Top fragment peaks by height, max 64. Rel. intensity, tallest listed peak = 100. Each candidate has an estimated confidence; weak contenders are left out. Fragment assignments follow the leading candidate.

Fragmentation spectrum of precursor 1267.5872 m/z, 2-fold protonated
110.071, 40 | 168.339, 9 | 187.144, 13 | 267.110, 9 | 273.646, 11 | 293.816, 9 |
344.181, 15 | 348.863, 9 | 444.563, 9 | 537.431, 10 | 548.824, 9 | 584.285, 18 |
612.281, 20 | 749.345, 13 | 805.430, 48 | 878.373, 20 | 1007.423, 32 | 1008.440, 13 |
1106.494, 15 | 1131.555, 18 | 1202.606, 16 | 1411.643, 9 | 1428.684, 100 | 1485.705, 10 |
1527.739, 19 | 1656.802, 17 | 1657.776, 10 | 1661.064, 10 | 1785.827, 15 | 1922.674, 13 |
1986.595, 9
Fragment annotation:
y(7)	805.430
y(11)	1131.555
y(12) +A	1202.606
y(14) +PE	1428.684
y(15) +V	1527.739
y(16) +E	1656.802
y(17) +E	1785.827
b(3) +TIE	344.181
b(5) +MH	612.281
b(6) +H	749.345
b(7) +E	878.373
b(8) +E	1007.423
b(9) +V	1106.494
y(14)-NH3	1411.643
a(2)	187.144
a(5)	584.285
int. HE	267.110
imm H	110.071
Leading candidate: TIEMHHEEVPEAGPGDNVGFNVR (confidence 90%)
Modified residues: none
Molecular formula: C108H164N32O37S
Monoisotopic mass: 2533.1656 Da
Mass error: -2.3 ppm
Explained intensity: 77%
Bonds covered: 9 of 22
Organism: Haloferax volcanii
Observed mass: 2533.160 Da
Order not shown by the fragments: T1-E3, M4-H5, P10-E11, G13-D16, N17-R23

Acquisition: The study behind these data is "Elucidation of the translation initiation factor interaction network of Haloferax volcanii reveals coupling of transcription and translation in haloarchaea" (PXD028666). Species sampled: Haloferax volcanii. Recorded for this sample: material: cytoplasmic extract, nickel affinity eluate; extract: His6-tag co-affinity isolation, tryptic digest. The sample was digested using trypsin. Fragmentation: HCD; instrument: LTQ Orbitrap Velos.